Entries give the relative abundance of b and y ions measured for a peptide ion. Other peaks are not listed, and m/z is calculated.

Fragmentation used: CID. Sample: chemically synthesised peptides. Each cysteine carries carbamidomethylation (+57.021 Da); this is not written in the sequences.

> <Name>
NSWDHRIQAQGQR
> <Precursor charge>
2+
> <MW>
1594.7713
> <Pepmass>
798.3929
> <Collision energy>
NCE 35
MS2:
1421.67;2 <b12>
800.44;2 <y7>
741.37;2 <y12(2+)>
697.86;2 <y11(2+)>
687.35;2 <y6>
604.82;2 <y10(2+)>
559.29;2 <y5>
547.30;100 <y9(2+)>
END

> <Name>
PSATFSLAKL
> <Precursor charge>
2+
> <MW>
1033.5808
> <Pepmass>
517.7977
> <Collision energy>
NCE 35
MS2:
937.54;61 <y9>
903.49;22 <b9>
850.50;100 <y8>
779.47;56 <y7>
775.40;75 <b8>
704.36;15 <b7>
678.42;56 <y6>
591.28;14 <b6>
531.35;38 <y5>
504.25;21 <b5>
469.27;4 <y9(2+)>
452.25;38 <b9(2+)>
444.32;17 <y4>
357.18;22 <b4>
339.71;3 <y6(2+)>
331.23;25 <y3>
260.20;46 <y2>
256.13;18 <b3>
185.09;25 <b2>
END

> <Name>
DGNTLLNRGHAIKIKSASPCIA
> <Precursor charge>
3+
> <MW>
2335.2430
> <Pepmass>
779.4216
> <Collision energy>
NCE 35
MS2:
1262.66;5 <b12>
1187.68;9 <y11>
1149.58;5 <b11>
1078.54;14 <b10>
1074.60;27 <y10>
1067.56;41 <b20(2+)>
1025.58;9 <y19(2+)>
987.55;9 <b19(2+)>
975.06;18 <y18(2+)>
946.50;23 <y9>
941.48;9 <b9>
939.02;100 <b18(2+)>
918.52;18 <y17(2+)>
895.51;41 <b17(2+)>
884.46;5 <b8>
861.98;9 <y16(2+)>
833.42;14 <y8>
816.47;18 <b15(2+)>
752.42;27 <b14(2+)>
728.36;18 <b7>
705.32;27 <y7>
698.39;14 <y13(2+)>
695.88;27 <b13(2+)>
631.83;27 <b12(2+)>
629.86;9 <y12(2+)>
618.29;9 <y6>
614.31;5 <b6>
575.29;41 <b11(2+)>
547.25;9 <y5>
539.77;18 <b10(2+)>
473.75;5 <y9(2+)>
460.22;23 <y4>
END

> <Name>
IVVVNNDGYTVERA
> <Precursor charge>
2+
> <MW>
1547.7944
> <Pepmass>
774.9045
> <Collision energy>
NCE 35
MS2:
1336.65;26 <y12>
1303.65;8 <b12>
1237.58;45 <y11>
1174.61;9 <b11>
1138.51;78 <y10>
1075.54;6 <b10>
1024.47;33 <y9>
974.49;18 <b9>
910.43;20 <y8>
795.40;28 <y7>
754.41;15 <b7>
738.38;11 <y6>
730.38;45 <b13(2+)>
718.36;11 <y13(2+)>
668.83;100 <y12(2+)>
639.38;9 <b6>
619.29;14 <y11(2+)>
575.31;57 <y5>
569.76;6 <y10(2+)>
525.34;8 <b5>
512.74;3 <y9(2+)>
474.27;19 <y4>
411.30;11 <b4>
398.20;2 <y7(2+)>
375.20;27 <y3>
312.23;19 <b3>
246.16;4 <y2>
END

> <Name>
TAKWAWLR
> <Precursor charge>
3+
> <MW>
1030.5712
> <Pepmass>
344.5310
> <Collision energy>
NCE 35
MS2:
731.40;4 <y5>
558.30;16 <b5>
545.32;4 <y4>
487.27;6 <b4>
474.28;47 <y3>
465.77;99 <y7(2+)>
430.25;100 <y6(2+)>
429.24;16 <b7(2+)>
372.70;32 <b6(2+)>
366.20;3 <y5(2+)>
301.19;12 <b3>
288.20;71 <y2>
279.66;22 <b5(2+)>
273.16;7 <y4(2+)>
244.14;7 <b4(2+)>
237.64;22 <y3(2+)>
175.12;46 <y1>
173.09;19 <b2>
144.61;21 <y2(2+)>
END

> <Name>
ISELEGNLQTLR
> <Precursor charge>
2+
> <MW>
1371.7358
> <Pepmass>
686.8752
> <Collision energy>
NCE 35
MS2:
1259.66;2 <y11>
1198.63;7 <b11>
1172.63;6 <y10>
1085.55;5 <b10>
1043.58;22 <y9>
984.50;13 <b9>
930.50;66 <y8>
856.44;12 <b8>
801.46;100 <y7>
744.44;17 <y6>
743.36;6 <b7>
630.39;34 <y5>
629.31;4 <b6>
586.82;13 <y10(2+)>
572.29;19 <b5>
522.30;5 <y9(2+)>
517.31;44 <y4>
465.75;1 <y8(2+)>
443.25;12 <b4>
389.25;38 <y3>
330.17;15 <b3>
288.20;7 <y2>
201.12;1 <b2>
END

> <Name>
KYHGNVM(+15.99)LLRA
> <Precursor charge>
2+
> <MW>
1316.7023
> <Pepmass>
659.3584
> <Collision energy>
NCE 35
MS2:
1189.61;9 <y10>
1072.56;4 <b9>
1026.55;14 <y9>
959.48;2 <b8>
889.49;36 <y8>
846.39;2 <b7>
832.47;8 <y7>
718.43;5 <y6>
699.36;3 <b6>
619.36;10 <y5>
614.83;100 <b10(2+)>
600.29;32 <b5>
595.31;45 <y10(2+)>
536.78;5 <b9(2+)>
513.78;71 <y9(2+)>
486.25;5 <b4>
480.24;2 <b8(2+)>
472.32;7 <y4>
445.25;1 <y8(2+)>
429.22;11 <b3>
423.70;1 <b7(2+)>
359.24;4 <y3>
310.18;1 <y5(2+)>
300.65;5 <b5(2+)>
292.17;4 <b2>
246.16;4 <y2>
END

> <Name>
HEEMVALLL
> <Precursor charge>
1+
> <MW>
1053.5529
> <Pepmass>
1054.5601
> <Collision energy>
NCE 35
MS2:
923.47;100 <b8>
810.38;51 <b7>
697.30;15 <b6>
626.26;9 <b5>
527.19;3 <b4>
396.15;1 <b3>
END

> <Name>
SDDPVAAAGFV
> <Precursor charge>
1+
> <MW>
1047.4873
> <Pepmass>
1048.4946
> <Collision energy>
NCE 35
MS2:
931.42;100 <b10>
846.44;2 <y9>
784.35;15 <b9>
731.41;5 <y8>
727.33;35 <b8>
656.29;13 <b7>
585.25;3 <b6>
535.29;3 <y6>
END

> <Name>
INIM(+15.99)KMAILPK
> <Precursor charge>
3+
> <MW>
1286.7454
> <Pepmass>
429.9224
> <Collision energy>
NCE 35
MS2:
818.43;2 <b7>
672.41;1 <y6>
616.35;5 <b5>
587.84;73 <y10(2+)>
571.33;2 <b10(2+)>
541.37;11 <y5>
530.82;100 <y9(2+)>
522.80;8 <b9(2+)>
488.25;2 <b4>
474.27;24 <y8(2+)>
470.33;14 <y4>
466.26;4 <b8(2+)>
409.72;8 <b7(2+)>
400.76;3 <y7(2+)>
374.20;3 <b6(2+)>
357.25;17 <y3>
341.22;5 <b3>
336.71;7 <y6(2+)>
308.68;1 <b5(2+)>
244.17;9 <y2>
235.67;2 <y4(2+)>
228.13;17 <b2>
179.13;1 <y3(2+)>
147.11;2 <y1>
END

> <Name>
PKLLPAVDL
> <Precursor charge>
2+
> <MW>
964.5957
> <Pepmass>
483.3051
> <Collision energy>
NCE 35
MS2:
834.51;15 <b8>
740.46;3 <y7>
719.48;61 <b7>
627.37;4 <y6>
620.41;10 <b6>
549.38;4 <b5>
514.29;85 <y5>
452.32;76 <b4>
417.76;100 <b8(2+)>
417.23;5 <y4>
360.24;8 <b7(2+)>
346.20;10 <y3>
339.24;8 <b3>
247.13;35 <y2>
226.15;5 <b2>
END

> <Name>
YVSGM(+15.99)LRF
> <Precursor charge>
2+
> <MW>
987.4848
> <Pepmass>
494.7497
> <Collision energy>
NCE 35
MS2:
825.43;2 <y7>
823.41;3 <b7>
726.36;100 <y6>
639.33;6 <y5>
435.27;2 <y3>
413.22;1 <y7(2+)>
412.21;10 <b7(2+)>
363.68;3 <y6(2+)>
350.17;3 <b3>
322.19;2 <y2>
263.14;28 <b2>
166.09;1 <y1>
END

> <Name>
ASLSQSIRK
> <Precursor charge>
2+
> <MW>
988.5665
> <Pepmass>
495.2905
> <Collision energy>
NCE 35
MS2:
918.54;1 <y8>
843.47;16 <b8>
831.50;13 <y7>
718.42;77 <y6>
631.39;42 <y5>
574.28;1 <b6>
503.33;42 <y4>
487.25;35 <b5>
459.77;54 <y8(2+)>
422.24;2 <b8(2+)>
416.30;100 <y3>
359.19;41 <b4>
316.20;3 <y5(2+)>
303.21;15 <y2>
272.16;2 <b3>
252.17;1 <y4(2+)>
159.08;4 <b2>
147.11;3 <y1>
END